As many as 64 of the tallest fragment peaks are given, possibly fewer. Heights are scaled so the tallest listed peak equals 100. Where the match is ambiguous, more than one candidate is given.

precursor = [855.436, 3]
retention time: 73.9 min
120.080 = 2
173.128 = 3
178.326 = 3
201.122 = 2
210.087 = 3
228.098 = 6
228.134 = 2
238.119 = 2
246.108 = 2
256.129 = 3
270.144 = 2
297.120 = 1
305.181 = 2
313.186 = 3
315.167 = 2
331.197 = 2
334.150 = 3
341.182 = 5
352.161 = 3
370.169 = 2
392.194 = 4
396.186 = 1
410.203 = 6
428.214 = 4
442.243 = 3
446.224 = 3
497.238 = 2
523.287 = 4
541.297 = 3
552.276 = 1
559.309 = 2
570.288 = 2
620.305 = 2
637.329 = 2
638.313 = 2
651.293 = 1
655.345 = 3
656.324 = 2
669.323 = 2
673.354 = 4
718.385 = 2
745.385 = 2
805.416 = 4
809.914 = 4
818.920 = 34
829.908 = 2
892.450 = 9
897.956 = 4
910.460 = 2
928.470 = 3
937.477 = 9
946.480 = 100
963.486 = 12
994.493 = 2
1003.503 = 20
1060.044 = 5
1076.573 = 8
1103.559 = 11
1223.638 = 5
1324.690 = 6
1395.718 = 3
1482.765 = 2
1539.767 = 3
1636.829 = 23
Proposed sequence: ASSISLNPSAPGSATFLASSYLHASK
Conf.: fair
Lower-ranked matches: ASSISINPSAPGSATFLASSYLHASK (speculative)
I/L variants: identical fragment masses.
Fragment matches, assuming the first: 120.080: Imm-F, 173.128: int(SI-CO), 201.122: int(SI), 228.098: b3-H2O+, 228.134: int(LN), 238.119: int(PSA-H2O), 246.108: b3+, 256.129: int(PSA), 305.181: y3+, 315.167: int(SLN), 341.182: b4-H2O+, 370.169: int(NPSA), 410.203: int(PSAPG), 428.214: b5-H2O+, 442.243: y4+, 446.224: b5+, 497.238: int(PSAPGS), 541.297: b6-H2O+, 559.309: b6+, 655.345: b7-H2O+, 656.324: b7-NH3+, 673.354: b7+, 718.385: y6+, 805.416: y7+, 809.914: y16-H2O++, 818.920: y16++, 892.450: y8+, 897.956: y18++, 910.460: b10-H2O+, 928.470: b10+, 937.477: y19-H2O++, 946.480: y19++, 963.486: y9+, 994.493: y20-H2O++, 1003.503: y20++, 1060.044: y21++, 1076.573: y10+, 1103.559: y22++, 1223.638: y11+, 1324.690: y12+, 1395.718: y13+, 1482.765: y14+, 1539.767: y15+, 1636.829: y16+

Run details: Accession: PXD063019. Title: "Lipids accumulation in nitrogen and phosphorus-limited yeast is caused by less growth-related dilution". Species in the dataset: Yarrowia lipolytica and Rhodotorula toruloides. Protease used: trypsin. Fragmented by HCD.